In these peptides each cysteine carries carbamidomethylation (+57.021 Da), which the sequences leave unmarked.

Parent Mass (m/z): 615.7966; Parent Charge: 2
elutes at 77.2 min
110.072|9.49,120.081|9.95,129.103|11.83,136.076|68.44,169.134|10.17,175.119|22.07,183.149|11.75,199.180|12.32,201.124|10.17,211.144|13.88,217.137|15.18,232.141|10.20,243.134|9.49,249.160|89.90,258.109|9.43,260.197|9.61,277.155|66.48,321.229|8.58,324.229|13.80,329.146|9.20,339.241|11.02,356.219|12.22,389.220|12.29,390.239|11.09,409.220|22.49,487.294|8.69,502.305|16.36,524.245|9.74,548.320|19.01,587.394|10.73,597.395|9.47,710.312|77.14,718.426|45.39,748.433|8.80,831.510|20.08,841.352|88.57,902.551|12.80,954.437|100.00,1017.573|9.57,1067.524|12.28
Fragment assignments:
m/z 175.119: y1
m/z 409.220: y3
m/z 524.245: y4
m/z 710.312: y6
m/z 841.352: y7
m/z 954.437: y8
m/z 1067.524: y9
m/z 277.155: b2
m/z 390.239: b3
m/z 249.160: a2
m/z 120.081: F immonium
m/z 136.076: Y immonium
Sequences that fit:
1. YLLMGEDFSR (99%)
Modifications: none | Chemical formula: C55H83N13O17S | Monoisotopic mass: 1229.5751 Da | Mass error: +2.9 ppm | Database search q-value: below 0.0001 | From protein: FIST N domain protein (Moth_0690, Q2RKM9) | Residues: 323-332 | Organism: Moorella thermoacetica | Measured neutral mass: 1229.579 Da | Stretches of unproven order: G5-E6, F8-S9
Likely also present: AAADALGLPLYR (2+), giving b4 329.146, y4 548.320, y6 718.426, y7 831.510, y8 902.551, y9 1017.573

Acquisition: The sample analysed here came from Moorella thermoacetica ATCC 39073. Conditions of this sample: strain: ATCC 39073. Digestion enzyme: trypsin. Instrument: Orbitrap Fusion Lumos; fragmentation: HCD.